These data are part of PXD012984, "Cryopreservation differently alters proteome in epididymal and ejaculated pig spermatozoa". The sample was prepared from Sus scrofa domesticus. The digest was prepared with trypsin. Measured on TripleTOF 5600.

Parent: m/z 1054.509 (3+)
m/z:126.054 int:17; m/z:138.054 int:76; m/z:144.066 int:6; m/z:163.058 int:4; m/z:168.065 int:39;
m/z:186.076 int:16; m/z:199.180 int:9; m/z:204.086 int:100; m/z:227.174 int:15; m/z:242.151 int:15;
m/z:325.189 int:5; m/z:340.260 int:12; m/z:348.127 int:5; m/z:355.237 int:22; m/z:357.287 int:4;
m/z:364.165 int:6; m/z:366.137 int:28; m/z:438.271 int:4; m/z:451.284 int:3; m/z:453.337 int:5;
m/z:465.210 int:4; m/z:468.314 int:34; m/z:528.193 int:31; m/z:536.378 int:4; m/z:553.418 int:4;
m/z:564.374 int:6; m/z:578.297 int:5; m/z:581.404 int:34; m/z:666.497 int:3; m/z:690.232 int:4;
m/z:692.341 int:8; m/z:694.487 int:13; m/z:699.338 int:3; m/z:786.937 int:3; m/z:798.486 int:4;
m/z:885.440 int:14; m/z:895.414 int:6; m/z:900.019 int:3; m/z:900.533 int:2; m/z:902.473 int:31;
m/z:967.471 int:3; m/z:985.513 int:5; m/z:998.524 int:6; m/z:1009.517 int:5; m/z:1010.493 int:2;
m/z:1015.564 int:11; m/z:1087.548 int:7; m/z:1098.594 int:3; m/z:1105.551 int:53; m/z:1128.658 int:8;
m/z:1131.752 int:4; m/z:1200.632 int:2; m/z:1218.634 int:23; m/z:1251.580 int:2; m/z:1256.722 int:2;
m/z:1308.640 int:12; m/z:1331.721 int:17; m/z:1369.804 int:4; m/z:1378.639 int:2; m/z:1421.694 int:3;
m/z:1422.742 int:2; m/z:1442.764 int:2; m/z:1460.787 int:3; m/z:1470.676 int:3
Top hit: IILQILPLNLTC(+57.02)GK plus an N-glycan near 1566 Da; its composition is open
P(correct): 0.90
Peaks accounted for: HexNAc fragment = 138.054, HexNAc fragment = 144.066, HexNAc-2H2O = 168.065, HexNAc-H2O = 186.076, a2 = 199.180, HexNAc = 204.086, b2 = 227.174, LQ internal = 242.151, PLN internal = 325.189, b3 = 340.260, ILQ internal = 355.237, y3 = 364.165, HexHexNAc = 366.137, LPLN internal = 438.271, y4 = 465.210, b4 = 468.314, Hex2HexNAc = 528.193, b5-NH3 = 564.374, y5 = 578.297, b5 = 581.404, y6 = 692.341, b6 = 694.487, Y0²⁺ = 798.486, y8-NH3 = 885.440, Y1²⁺ = 900.019, y8 = 902.473, y9-NH3 = 998.524, y9 = 1015.564, y10 = 1128.658, b10 = 1131.752, y11 = 1256.722, y12 = 1369.804